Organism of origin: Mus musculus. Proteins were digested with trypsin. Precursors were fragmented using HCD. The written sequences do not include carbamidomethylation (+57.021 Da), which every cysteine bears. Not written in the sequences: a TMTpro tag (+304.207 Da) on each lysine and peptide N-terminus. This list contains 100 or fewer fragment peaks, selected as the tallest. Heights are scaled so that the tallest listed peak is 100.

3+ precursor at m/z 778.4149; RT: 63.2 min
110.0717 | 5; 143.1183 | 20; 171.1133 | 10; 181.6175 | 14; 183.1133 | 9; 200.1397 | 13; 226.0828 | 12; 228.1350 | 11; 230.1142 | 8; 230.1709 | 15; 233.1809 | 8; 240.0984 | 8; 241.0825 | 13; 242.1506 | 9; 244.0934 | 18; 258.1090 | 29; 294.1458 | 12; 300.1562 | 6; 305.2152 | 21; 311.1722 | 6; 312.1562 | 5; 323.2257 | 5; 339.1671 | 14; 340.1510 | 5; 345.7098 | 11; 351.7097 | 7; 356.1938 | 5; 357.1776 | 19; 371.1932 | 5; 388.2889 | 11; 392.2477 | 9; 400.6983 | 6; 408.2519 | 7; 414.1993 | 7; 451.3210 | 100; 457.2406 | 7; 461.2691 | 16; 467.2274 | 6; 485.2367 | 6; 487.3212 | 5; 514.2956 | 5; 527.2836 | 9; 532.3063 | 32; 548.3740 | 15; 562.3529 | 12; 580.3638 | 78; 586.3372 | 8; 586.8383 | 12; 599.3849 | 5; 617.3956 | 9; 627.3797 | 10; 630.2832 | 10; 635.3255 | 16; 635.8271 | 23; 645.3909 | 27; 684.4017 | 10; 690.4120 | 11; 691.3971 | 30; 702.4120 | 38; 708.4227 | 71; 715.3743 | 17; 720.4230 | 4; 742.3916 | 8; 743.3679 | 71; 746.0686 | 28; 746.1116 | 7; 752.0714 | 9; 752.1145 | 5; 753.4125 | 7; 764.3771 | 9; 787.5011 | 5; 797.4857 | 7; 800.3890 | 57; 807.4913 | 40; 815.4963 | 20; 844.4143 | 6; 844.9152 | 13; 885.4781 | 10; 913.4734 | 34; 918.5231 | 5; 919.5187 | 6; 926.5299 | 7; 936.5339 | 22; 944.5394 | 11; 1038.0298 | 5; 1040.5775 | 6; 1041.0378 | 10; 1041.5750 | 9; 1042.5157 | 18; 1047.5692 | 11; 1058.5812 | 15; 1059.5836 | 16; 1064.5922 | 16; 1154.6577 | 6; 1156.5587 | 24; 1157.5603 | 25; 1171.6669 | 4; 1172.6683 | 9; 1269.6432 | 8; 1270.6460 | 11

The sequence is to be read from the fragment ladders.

The precursor ion (m/z 778.4149, charge 3+) has a neutral mass of 2332.223 Da.

y fragments, read from the C-terminus, starting with one water and one proton (19.018):
y1 451.3210: +432.3032 = K(+304.21)
y2 580.3638: +129.0428 = E
y3 708.4227: +128.0589 = Q
y4 807.4913: +99.0686 = V
y5 936.5339: +129.0426 = E
y6 1064.5922: +128.0583 = Q
Taking the last y ion from MH+ leaves 1268.64 = residues not identified by this step

Series: b; read from: N-terminus; start: a proton (1.007):
b1 392.2477: +391.2404 = S with the terminal +304.21
b? 630.2832: +238.0355 = residues not identified by this step
b? 743.3679: +113.0847 = L/I
b? 800.3890: +57.0211 = G
b? 913.4734: +113.0844 = L/I
b? 1042.5157: +129.0423 = E
b? 1156.5587: +114.0430 = N
b? 1269.6432: +113.0845 = L/I

Together the steps give S(238.0355 Da)LGLENLQEVQEK, with each open stretch written as its mass. I and L are not distinguished.

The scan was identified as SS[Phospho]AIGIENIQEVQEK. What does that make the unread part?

238.0355 Da is S[Phospho]A, whose residues add up to 238.035.
The peptide's calculated mass is 2332.217 Da.

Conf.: high, 95%
Peak identities: 143.1183 (int. IG-CO), 171.1133 (int. IG), 200.1397 (int. NI-CO), 226.0828 (int. EN-H2O), 228.1350 (int. NI), 230.1142 (int. QE-CO), 240.0984 (int. QE-H2O), 242.1506 (int. IQ), 244.0934 (int. EN), 258.1090 (int. QE), 300.1562 (int. GIE), 305.2152 (whole tag), 339.1671 (int. IEN-H2O), 345.7098 (y3-H2O++), 356.1938 (int. NIQ), 357.1776 (int. IEN), 371.1932 (int. IQE), 392.2477 (b1), 414.1993 (int. GIEN), 451.3210 (y1), 461.2691 (b2-H3PO4), 485.2367 (int. ENIQ), 532.3063 (b3-H3PO4), 562.3529 (y2-H2O), 580.3638 (y2), 630.2832 (b3), 645.3909 (b4-H3PO4), 690.4120 (y3-H2O), 691.3971 (y3-NH3), 702.4120 (b5-H3PO4), 708.4227 (y3), 715.3743 (a4), 743.3679 (b4), 800.3890 (b5), 807.4913 (y4), 815.4963 (b6-H3PO4), 885.4781 (a6), 913.4734 (b6), 918.5231 (y5-H2O), 936.5339 (y5), 944.5394 (b7-H3PO4), 1042.5157 (b7), 1047.5692 (y6-NH3), 1058.5812 (b8-H3PO4), 1059.5836 (b8-H3PO4 isotope), 1064.5922 (y6), 1156.5587 (b8), 1157.5603 (b8 isotope), 1171.6669 (b9-H3PO4), 1269.6432 (b9), 1270.6460 (b9 isotope)